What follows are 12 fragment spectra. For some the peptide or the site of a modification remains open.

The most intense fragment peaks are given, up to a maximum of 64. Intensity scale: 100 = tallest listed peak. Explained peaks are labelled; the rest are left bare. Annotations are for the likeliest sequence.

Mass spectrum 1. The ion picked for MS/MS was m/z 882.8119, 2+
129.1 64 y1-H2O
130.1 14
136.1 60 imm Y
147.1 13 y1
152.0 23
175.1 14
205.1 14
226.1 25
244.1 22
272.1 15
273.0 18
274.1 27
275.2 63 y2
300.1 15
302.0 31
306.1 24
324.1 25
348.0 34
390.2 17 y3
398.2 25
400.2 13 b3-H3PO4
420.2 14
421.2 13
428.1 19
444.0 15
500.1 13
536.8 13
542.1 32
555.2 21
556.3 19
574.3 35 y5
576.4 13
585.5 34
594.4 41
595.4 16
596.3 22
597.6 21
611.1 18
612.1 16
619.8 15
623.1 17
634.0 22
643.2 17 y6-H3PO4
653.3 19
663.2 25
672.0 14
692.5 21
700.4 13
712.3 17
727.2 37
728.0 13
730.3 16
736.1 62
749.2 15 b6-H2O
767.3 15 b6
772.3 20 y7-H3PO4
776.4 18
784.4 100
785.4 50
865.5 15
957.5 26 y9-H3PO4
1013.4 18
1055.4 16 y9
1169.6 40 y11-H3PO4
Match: S[Phospho]YS[Phospho]PDGKES[Phospho]PSDKK
Match probability: 85%
Competing matches: SY[Phospho]S[Phospho]PDGKES[Phospho]PSDKK (confidence 5%)
The peaks do not settle the modification site.
Source protein: Matrin-3 (Matr3, Q8K310) | Organism: Mus musculus | Precursor neutral mass: 1763.609 Da | Order taken from the database: S1-D5, K7-S9, P10-S11

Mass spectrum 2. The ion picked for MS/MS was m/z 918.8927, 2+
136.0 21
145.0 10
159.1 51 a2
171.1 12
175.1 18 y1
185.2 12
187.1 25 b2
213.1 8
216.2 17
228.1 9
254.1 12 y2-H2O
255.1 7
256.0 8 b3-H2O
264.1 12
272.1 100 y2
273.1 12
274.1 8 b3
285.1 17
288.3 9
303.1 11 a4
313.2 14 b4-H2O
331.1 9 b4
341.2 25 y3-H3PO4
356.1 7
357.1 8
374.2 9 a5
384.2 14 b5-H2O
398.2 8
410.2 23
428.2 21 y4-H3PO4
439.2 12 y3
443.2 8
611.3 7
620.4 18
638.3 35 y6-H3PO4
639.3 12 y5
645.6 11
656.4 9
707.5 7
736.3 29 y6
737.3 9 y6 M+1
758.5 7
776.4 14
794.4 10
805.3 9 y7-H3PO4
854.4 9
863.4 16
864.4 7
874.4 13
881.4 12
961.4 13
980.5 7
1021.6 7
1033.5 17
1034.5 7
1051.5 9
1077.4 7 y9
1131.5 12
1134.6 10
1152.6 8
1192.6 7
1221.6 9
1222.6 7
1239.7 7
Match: SVSGASTGLSSS[Phospho]PLSS[Phospho]PR
Match probability: 75%
Competing matches: SVSGASTGLS[Phospho]SSPLSS[Phospho]PR (confidence 10%); SVSGASTGLSS[Phospho]SPLSS[Phospho]PR (confidence 5%)
The peaks do not settle the modification site.
Source protein: Serine/threonine-protein kinase BRSK1 (Brsk1, Q5RJI5) | Organism: Mus musculus | Precursor neutral mass: 1835.771 Da

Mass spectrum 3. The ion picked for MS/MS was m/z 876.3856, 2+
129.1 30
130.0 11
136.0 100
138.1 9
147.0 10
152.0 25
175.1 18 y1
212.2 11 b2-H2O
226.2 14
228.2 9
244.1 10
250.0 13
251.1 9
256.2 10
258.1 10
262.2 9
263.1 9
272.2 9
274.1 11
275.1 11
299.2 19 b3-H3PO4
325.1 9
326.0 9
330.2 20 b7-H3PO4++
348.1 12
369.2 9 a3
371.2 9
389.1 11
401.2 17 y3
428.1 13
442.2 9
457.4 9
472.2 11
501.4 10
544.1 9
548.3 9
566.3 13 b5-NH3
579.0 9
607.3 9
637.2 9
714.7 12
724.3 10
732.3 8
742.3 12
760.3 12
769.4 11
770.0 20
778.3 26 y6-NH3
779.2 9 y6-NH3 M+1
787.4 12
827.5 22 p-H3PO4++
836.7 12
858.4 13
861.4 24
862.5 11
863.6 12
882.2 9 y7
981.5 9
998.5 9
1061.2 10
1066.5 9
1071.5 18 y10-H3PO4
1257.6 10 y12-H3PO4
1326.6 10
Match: KTS[Phospho]SVSSISQVS[Phospho]PER
Match probability: 55%
Competing matches: KT[Phospho]SSVSSISQVS[Phospho]PER (confidence 25%); KTSS[Phospho]VSSISQVS[Phospho]PER (confidence 10%)
The peaks do not settle the modification site.
Source protein: Phosphatidylinositol 4-kinase alpha (Pi4ka, E9Q3L2) | Organism: Mus musculus | Precursor neutral mass: 1750.757 Da

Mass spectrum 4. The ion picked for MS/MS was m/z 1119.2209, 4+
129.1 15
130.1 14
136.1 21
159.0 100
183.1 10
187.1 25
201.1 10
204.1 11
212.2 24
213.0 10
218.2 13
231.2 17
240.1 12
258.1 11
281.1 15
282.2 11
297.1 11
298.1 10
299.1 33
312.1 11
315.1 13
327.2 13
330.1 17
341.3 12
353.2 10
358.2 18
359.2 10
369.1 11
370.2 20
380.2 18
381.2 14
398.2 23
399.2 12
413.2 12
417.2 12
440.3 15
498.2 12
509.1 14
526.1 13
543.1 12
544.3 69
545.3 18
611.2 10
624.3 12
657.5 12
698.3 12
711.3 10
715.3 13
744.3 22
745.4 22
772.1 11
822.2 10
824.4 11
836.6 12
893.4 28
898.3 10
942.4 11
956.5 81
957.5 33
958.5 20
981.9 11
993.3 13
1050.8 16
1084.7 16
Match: not identified
Precursor neutral mass: 4472.854 Da

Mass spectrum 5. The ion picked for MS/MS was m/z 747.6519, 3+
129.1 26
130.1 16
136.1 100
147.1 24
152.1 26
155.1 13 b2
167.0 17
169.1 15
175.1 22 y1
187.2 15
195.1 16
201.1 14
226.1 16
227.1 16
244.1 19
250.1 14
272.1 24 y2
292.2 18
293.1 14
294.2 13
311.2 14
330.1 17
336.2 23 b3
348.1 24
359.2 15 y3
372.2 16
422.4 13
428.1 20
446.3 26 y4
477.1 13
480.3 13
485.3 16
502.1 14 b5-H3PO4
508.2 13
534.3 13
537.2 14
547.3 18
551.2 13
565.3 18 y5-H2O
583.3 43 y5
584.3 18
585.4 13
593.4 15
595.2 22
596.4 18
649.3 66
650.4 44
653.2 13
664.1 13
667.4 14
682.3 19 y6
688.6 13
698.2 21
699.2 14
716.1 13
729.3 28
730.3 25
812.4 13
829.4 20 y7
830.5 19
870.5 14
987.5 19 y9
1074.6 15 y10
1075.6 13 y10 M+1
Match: GPT[Phospho]PS[Phospho]PVNEQSSAFVHSSPR
Match probability: 85%
Source protein: Junctional cadherin 5-associated protein (Jcad, Q5DTX6) | Organism: Mus musculus | Precursor neutral mass: 2239.934 Da | Order taken from the database: G1-P2, P4-Q10, S12-A13

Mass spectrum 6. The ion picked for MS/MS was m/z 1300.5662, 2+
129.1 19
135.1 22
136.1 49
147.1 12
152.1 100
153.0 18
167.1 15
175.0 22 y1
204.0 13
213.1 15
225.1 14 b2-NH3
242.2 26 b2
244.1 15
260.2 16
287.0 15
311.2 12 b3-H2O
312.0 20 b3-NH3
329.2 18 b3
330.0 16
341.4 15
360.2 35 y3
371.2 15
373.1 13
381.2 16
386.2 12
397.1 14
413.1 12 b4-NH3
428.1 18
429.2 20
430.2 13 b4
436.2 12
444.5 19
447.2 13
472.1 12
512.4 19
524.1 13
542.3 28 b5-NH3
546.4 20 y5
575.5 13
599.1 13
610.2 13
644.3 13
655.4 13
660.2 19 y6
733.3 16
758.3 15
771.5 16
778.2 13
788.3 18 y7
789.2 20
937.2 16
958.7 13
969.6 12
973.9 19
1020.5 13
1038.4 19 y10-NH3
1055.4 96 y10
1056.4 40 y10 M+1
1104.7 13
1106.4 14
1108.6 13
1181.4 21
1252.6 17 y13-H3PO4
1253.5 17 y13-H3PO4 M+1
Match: LQSTEFSPSGSEAGS[Phospho]PGLQNGEGQR
Match probability: 95%
Source protein: Dematin (Dmtn, Q9WV69) | Organism: Mus musculus | Precursor neutral mass: 2599.118 Da | Order taken from the database: L1-Q2, E5-S15, P16-L18, G21-E22, G23-Q24

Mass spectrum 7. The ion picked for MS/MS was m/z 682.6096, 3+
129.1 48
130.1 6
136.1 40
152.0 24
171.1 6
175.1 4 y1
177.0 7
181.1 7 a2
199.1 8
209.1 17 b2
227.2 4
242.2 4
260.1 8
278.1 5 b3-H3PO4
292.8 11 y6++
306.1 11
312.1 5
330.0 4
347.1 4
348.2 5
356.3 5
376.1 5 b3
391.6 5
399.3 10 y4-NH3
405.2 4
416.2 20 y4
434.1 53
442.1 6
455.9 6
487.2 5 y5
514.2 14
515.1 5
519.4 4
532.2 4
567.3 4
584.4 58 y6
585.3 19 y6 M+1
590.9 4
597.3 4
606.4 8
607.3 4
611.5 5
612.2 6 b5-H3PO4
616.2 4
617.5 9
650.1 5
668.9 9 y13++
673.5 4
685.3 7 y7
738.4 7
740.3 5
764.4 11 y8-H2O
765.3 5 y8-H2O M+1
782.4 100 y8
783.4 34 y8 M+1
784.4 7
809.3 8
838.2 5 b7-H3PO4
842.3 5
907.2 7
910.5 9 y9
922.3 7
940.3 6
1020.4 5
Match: HAS[Phospho]S[Phospho]S[Phospho]PESLKPTPAPGSR
Match probability: 65%
Competing matches: HAS[Phospho]SS[Phospho]PES[Phospho]LKPTPAPGSR (confidence 20%); HAS[Phospho]S[Phospho]SPES[Phospho]LKPTPAPGSR (confidence 10%); HASS[Phospho]S[Phospho]PES[Phospho]LKPTPAPGSR (confidence 5%)
The peaks do not settle the modification site.
Source protein: Serine/arginine repetitive matrix protein 2 (Srrm2, Q8BTI8) | Organism: Mus musculus | Precursor neutral mass: 2044.807 Da

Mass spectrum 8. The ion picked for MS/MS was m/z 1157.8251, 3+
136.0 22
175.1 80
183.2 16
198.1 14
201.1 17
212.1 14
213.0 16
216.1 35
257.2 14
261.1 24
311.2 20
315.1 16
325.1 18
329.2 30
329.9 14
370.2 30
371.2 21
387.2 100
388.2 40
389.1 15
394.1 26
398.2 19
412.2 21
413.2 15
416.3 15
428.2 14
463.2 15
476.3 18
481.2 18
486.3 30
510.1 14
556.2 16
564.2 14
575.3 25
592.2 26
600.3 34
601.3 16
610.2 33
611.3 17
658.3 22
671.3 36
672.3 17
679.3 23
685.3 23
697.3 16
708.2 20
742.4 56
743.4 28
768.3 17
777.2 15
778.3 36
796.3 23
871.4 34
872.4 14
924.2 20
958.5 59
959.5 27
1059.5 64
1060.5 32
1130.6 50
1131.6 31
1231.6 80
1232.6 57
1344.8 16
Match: no peptide assigned
Precursor neutral mass: 3470.453 Da

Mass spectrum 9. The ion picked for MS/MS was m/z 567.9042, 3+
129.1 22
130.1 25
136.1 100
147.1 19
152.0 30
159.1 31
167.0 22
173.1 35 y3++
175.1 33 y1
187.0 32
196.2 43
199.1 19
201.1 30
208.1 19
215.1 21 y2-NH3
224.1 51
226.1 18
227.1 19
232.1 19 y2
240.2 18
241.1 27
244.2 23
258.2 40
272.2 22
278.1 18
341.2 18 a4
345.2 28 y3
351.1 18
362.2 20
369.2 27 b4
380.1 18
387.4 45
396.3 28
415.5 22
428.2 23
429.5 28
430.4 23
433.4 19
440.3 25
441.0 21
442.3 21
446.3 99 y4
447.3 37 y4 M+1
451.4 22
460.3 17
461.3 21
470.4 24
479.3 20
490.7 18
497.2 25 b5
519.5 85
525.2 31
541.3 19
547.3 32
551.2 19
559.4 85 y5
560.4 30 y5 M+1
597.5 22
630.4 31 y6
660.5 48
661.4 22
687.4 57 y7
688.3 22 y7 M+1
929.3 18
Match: GSHSQSS[Phospho]S[Phospho]PGALTLGR
Match probability: 35%
Competing matches: GSHSQS[Phospho]SS[Phospho]PGALTLGR (confidence 25%); GS[Phospho]HSQSSS[Phospho]PGALTLGR (confidence 15%); GSHS[Phospho]QSSS[Phospho]PGALTLGR (confidence 10%)
The peaks do not settle the modification site.
Source protein: Synapsin-1 (Syn1, O88935) | Organism: Mus musculus | Precursor neutral mass: 1700.691 Da

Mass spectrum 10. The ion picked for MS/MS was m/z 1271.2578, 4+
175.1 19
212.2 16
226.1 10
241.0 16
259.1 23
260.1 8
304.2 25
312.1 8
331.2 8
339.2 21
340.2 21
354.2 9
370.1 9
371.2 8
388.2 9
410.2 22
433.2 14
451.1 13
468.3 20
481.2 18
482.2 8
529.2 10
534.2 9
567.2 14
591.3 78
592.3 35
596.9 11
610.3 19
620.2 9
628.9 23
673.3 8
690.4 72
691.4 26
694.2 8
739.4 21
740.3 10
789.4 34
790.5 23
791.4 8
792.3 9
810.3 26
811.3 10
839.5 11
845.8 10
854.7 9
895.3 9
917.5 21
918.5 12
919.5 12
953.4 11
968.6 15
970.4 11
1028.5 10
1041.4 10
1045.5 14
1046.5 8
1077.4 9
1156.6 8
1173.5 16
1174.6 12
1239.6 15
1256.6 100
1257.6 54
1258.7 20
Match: unidentified
Precursor neutral mass: 5081.002 Da

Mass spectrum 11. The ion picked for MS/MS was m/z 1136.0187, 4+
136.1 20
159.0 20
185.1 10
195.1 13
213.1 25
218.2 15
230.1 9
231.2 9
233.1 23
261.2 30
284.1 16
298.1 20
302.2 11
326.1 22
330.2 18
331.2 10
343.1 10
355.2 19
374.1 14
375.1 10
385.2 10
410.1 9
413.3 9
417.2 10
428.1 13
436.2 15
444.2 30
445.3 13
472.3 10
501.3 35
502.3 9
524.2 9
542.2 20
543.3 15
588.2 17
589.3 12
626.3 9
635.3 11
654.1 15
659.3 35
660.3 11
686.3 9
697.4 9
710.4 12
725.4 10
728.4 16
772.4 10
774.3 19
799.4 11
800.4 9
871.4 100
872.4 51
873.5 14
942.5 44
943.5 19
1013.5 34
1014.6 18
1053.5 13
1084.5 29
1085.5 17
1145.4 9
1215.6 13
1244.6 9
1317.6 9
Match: not identified
Precursor neutral mass: 4540.046 Da

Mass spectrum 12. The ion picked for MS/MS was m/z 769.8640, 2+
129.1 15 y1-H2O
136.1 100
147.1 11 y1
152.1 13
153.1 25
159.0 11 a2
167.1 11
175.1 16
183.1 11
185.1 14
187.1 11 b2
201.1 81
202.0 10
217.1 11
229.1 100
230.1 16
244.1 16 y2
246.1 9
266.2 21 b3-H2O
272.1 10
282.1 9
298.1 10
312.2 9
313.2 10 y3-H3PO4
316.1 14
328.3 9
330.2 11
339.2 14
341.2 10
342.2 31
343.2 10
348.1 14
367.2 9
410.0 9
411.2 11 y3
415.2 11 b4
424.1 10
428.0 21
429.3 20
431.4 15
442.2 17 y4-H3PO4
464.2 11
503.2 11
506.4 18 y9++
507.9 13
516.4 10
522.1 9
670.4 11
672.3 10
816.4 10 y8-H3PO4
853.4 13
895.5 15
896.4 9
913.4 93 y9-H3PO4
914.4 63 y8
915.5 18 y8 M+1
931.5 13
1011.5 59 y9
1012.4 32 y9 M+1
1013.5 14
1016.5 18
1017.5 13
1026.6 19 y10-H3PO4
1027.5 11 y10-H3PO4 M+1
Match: VSPMLPSSSLES[Phospho]PK
Match probability: 99%
Source protein: Unconventional myosin-IXb (Myo9b, Q9QY06) | Organism: Mus musculus | Precursor neutral mass: 1537.713 Da | Order taken from the database: V1-S2, P3-M4, S7-E11

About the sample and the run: Organism: Mus musculus. Mass spectrometer: Orbitrap Fusion Lumos. Fragments were measured at unit resolution, so match them within 0.5 m/z.